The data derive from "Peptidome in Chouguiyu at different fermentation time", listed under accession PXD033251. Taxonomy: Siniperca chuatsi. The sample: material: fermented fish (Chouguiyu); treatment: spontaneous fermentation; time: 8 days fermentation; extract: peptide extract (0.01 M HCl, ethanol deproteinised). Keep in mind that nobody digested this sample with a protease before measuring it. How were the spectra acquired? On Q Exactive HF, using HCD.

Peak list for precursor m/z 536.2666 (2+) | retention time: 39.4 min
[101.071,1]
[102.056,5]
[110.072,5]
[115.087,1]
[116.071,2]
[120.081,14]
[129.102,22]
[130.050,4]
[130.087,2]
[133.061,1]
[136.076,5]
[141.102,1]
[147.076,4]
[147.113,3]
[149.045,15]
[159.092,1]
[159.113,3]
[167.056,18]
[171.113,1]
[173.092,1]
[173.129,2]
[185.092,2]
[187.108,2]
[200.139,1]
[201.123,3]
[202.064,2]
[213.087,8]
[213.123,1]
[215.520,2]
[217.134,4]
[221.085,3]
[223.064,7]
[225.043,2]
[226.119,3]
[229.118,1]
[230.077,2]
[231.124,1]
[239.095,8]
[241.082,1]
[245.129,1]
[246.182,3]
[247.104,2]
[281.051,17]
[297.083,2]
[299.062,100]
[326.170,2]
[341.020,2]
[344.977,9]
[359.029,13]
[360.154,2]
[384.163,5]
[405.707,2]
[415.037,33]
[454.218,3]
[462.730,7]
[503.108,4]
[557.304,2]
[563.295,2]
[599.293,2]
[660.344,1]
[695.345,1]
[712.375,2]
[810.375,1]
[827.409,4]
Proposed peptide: FPDLSKHNN (high, 99%)
Modifications: none
Elemental formula: C47H70N14O15
Precursor error: +3.9 ppm
Share of listed intensity explained: 15%
Stretches of unproven order: S5-K6
Matched peaks:
133.061,y1+
247.104,y2+
384.163,y3+
599.293,y5+
712.375,y6+
827.409,y7+
462.730,y8++
245.129,b2+
360.154,b3+
230.077,y2-NH3+
695.345,y6-NH3+
810.375,y7-NH3+
454.218,y8-NH3++
217.134,a2+
110.072,H immonium
120.081,F immonium